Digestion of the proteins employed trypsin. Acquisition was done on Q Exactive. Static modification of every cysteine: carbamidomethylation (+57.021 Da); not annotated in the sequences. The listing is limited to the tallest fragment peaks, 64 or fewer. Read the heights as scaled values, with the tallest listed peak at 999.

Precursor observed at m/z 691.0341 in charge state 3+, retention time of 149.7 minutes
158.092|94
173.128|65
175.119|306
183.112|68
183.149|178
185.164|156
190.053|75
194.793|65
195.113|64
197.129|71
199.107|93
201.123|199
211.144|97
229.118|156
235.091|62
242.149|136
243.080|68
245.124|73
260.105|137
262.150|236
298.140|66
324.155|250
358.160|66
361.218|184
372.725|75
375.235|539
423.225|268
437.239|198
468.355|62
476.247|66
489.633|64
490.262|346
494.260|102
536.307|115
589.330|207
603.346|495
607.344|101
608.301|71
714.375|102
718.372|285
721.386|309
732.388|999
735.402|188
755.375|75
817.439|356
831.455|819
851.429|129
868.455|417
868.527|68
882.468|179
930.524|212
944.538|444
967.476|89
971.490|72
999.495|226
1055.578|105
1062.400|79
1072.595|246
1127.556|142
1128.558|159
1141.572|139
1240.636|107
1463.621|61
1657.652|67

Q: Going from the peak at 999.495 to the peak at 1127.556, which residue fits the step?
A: With a residue mass of 128.059, glutamine (Q) matches the gap of 128.061.

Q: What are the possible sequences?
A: LPPEVANFMQLVELDISR
Probability: 99%
Alternatives: none in contention

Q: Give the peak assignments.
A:
m/z 175.119: y1
m/z 262.150: y2
m/z 375.235: y3
m/z 490.262: y4
m/z 603.346: y5
m/z 732.388: y6
m/z 831.455: y7
m/z 944.538: y8
m/z 1072.595: y9
m/z 211.144: b2
m/z 437.239: b4
m/z 536.307: b5
m/z 607.344: b6
m/z 721.386: b7
m/z 868.455: b8
m/z 999.495: b9
m/z 1127.556: b10
m/z 1240.636: b11
m/z 158.092: y1-NH3
m/z 245.124: y2-NH3
m/z 714.375: y6-H2O
m/z 1055.578: y9-NH3
m/z 589.330: b6-H2O
m/z 851.429: b8-NH3
m/z 183.149: a2
m/z 173.128: internal-IS-CO
m/z 183.112: internal-IS-H2O
m/z 195.113: internal-PP
m/z 201.123: internal-IS
m/z 229.118: internal-EV
m/z 242.149: internal-QL
m/z 260.105: internal-MQ
m/z 324.155: internal-PPE
m/z 358.160: internal-ELD
m/z 423.225: internal-PPEV
m/z 494.260: internal-PPEVA
m/z 608.301: internal-PPEVAN
m/z 1128.558: b10 isotope

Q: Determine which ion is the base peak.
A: The ion observed at m/z 732.388 is y6. It represents the last 6 residues (ELDISR), charge 1+.

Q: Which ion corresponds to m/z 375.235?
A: m/z 375.235 is identified as y3, representing the last 3 residues (ISR), charge 1+.

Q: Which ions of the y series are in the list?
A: y1, y2, y3, y4, y5, y6, y7, y8 and y9.

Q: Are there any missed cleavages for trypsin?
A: Count: 0.